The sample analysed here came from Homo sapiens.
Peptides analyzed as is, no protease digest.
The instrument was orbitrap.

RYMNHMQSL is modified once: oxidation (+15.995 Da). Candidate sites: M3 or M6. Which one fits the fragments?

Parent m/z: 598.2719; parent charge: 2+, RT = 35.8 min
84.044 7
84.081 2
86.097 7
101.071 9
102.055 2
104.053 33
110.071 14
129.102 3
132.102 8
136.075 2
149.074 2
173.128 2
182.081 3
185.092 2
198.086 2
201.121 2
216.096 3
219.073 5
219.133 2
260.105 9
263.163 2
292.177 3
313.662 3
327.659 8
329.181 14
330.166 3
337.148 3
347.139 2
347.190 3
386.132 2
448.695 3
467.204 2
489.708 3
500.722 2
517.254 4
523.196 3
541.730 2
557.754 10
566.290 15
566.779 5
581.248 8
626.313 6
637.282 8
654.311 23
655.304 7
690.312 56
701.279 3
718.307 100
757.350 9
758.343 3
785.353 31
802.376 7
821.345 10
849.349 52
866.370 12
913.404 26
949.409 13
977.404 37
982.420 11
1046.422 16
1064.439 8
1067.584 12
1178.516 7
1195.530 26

So it is M3: RYM(+15.99)NHMQSL. The site that agrees with b_3 at 467.204, b_4 at 581.248 and b_5 at 718.307 is M3 and not M6.

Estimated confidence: 0.99
Ions assigned: 132.10: y_1 | 219.13: y_2 | 347.19: y_3 | 467.20: b_3 | 581.25: b_4 | 718.31: b_5 | 849.35: b_6 | 977.40: b_7 | 1064.44: b_8 | 201.12: y_2-H2O | 329.18: y_3-H2O | 330.17: y_3-NH3 | 654.31: b_5-CH4SO | 701.28: b_5-NH3 | 785.35: b_6-CH4SO | 913.40: b_7-CH4SO | 1046.42: b_8-H2O | 292.18: a_2 | 690.31: a_5 | 949.41: a_7 | 1195.53: parent | 198.09: int(QS-H2O) | 216.10: int(QS) | 260.11: int(MQ) | 347.14: int(MQS) | 84.04: imm Q-NH3 | 86.10: imm L/I | 101.07: imm Q | 104.05: imm M | 110.07: imm H | 136.08: imm Y